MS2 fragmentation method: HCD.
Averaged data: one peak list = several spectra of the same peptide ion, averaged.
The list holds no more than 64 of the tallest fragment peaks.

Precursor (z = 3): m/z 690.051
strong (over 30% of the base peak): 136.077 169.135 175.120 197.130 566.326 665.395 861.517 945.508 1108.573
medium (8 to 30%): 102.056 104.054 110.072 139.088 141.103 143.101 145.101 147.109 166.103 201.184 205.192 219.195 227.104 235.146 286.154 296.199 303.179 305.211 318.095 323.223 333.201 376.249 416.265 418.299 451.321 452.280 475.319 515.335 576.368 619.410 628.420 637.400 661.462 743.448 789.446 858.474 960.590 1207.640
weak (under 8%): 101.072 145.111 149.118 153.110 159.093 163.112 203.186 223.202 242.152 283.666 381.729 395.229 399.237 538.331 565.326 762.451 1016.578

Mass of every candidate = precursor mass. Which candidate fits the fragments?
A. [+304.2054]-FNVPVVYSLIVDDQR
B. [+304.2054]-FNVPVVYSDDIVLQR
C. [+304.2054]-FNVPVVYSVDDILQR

B; [+304.2054]-FNVPVVYSDDIVLQR. For the b and y ions, the match counts are 12 for A, 16 for B and 13 for C.

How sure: 0.99
Peak labels:
Y immonium: 136.077
b2: 566.326
b3: 665.395
int(VP-CO): 169.135
int(VP): 197.130
y8: 945.508
y1: 175.120
b5: 861.517
y9: 1108.573
y5: 628.420
b1: 452.280
y4: 515.335
a3: 637.400
tag ion: 305.211
y6: 743.448
y3: 416.265
y7: 858.474
y10: 1207.640
b6: 960.590
int(SDD): 318.095
int(VPV): 296.199
y2: 303.179
y2-NH3: 286.154
Q immonium: 101.072
b4: 762.451
a2: 538.331
y3-NH3: 399.237
int(LQ): 242.152